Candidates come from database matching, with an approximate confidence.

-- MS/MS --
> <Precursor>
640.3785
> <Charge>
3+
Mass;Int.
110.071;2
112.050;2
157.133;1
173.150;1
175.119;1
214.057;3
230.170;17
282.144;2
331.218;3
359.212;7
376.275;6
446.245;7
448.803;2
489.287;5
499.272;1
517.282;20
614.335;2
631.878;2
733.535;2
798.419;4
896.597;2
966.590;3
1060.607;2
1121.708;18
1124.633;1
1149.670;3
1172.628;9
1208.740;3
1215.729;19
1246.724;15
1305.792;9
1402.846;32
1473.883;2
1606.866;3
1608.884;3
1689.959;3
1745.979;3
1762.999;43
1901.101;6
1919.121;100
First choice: [TMT6plex]-ESAPPSPQYK[TMT6plex]K[TMT6plex] (confident)
PTMs: a TMT 6/10/11-plex tag on the N-terminus, a TMT 6/10/11-plex tag on K10 and a TMT 6/10/11-plex tag on K11
Chemical formula: C79[13C]12H146N17[15N]3O24
Calculated monoisotopic mass: 1918.1132 Da
Precursor mass error: +0.2 ppm
Matched intensity: 66%
Cleavages seen: 9 of 10
Protein's organism: Homo sapiens
Measured neutral mass: 1918.114 Da
Matched peaks: [(230.170, "tag ion"), (282.144, "int(PPS)"), (331.218, "a1"), (359.212, "b1"), (376.275, "y1"), (446.245, "b2"), (448.803, "y3^2+"), (489.287, "a3"), (499.272, "b3-H2O"), (517.282, "b3"), (614.335, "b4"), (733.535, "y2"), (798.419, "b6"), (896.597, "y3"), (1121.708, "y5"), (1208.740, "y6"), (1305.792, "y7"), (1402.846, "y8"), (1473.883, "y9"), (1919.121, "p")]

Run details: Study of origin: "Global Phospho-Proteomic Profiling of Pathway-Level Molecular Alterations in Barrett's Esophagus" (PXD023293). Species sampled: Homo sapiens. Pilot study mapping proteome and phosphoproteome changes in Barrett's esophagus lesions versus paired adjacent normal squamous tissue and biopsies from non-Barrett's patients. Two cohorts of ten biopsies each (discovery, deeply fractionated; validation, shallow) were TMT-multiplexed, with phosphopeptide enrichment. Recorded for this sample: material: esophageal biopsy; multiplexed: Barrett's esophagus, paired adjacent normal and non-Barrett's control biopsies. Protease for the digest: trypsin. Spectra were acquired on Q Exactive HF-X. Where isotope peaks gave a fragment's charge, it was converted to its singly charged m/z.